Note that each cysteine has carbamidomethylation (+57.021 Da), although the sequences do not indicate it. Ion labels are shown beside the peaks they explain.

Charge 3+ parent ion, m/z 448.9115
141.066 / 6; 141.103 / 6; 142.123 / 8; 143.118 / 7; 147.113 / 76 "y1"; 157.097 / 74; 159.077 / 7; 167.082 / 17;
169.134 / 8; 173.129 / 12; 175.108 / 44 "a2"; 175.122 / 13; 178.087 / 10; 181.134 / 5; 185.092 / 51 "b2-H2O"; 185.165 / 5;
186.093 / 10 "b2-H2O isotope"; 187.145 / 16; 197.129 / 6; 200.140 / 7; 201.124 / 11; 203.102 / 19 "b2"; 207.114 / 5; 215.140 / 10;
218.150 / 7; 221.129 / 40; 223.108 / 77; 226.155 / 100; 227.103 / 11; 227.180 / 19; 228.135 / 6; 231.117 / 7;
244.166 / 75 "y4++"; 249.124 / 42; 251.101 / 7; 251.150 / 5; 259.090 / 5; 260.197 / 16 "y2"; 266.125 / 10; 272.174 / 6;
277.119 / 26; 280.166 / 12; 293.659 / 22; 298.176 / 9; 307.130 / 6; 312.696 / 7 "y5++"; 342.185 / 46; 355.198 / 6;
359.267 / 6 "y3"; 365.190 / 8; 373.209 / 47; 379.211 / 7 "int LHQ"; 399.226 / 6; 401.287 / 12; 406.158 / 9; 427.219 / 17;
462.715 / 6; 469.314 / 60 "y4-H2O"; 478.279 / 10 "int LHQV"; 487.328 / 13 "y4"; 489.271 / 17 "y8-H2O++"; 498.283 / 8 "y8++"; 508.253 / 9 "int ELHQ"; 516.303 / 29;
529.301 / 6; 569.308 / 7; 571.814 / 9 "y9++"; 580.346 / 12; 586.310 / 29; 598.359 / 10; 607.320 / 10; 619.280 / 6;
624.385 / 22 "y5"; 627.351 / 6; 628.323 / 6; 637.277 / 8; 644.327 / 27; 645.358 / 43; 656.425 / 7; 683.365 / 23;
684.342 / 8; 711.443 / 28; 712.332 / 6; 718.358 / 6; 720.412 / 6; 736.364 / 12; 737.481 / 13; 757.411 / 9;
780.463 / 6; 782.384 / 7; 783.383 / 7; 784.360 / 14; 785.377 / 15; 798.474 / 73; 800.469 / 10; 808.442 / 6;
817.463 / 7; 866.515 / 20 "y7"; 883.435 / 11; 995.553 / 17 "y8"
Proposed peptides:
  TTFEELHQVIK (very high)
Modified residues: none
Formula: C61H97N15O19
Share of listed intensity explained: 28%
Bonds covered: 8 of 10
Observed mass: 1343.713 Da

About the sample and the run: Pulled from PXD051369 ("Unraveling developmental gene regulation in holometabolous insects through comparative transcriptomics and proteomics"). The sample was sourced from Bombyx mori. Sample details: material: whole animal; time: pupa, day 3 post-pupation; stage: pupa. Enzyme used for proteolysis: trypsin. Instrument: Orbitrap Exploris 480, HCD.